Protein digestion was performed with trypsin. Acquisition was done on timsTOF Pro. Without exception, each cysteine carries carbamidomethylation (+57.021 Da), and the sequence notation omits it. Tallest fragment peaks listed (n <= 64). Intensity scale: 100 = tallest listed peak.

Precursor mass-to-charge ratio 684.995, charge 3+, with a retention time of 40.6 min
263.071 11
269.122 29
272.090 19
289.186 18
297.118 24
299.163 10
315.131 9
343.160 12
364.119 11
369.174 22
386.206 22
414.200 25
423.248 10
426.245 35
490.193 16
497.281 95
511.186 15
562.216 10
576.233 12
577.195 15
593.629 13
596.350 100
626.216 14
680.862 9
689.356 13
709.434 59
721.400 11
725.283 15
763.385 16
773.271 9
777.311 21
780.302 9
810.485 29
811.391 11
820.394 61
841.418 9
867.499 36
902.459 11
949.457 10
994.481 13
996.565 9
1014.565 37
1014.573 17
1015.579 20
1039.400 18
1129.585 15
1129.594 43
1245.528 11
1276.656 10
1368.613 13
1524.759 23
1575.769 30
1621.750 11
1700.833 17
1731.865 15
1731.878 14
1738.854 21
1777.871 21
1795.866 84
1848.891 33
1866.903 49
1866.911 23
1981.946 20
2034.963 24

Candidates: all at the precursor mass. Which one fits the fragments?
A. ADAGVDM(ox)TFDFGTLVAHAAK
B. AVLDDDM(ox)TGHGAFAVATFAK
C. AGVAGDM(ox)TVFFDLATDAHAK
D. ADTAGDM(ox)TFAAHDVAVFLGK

Candidate A.

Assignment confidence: 0.99
Fragment matches:
263.071	int(DM(ox))
289.186	y3
297.118	b4-18
315.131	b4
343.160	int(DAGV)
364.119	int(DM(ox)T)
386.206	a5
414.200	b5
426.245	y4
497.281	y5
511.186	int(DM(ox)TF)
596.350	y6
689.356	y13(2+)
709.434	y7
777.311	b8
810.485	y8
811.391	y15-18(2+)
820.394	y15(2+)
867.499	y9
996.565	y10-18
1014.573	y10
1015.579	y10 isotope
1039.400	b10
1129.594	y11
1276.656	y12
1524.759	y14
1575.769	y15-64
1621.750	y15-18
1731.865	y17-64
1738.854	y16
1777.871	y17-18
1795.866	y17
1848.891	y18-18
1866.903	y18
1981.946	y19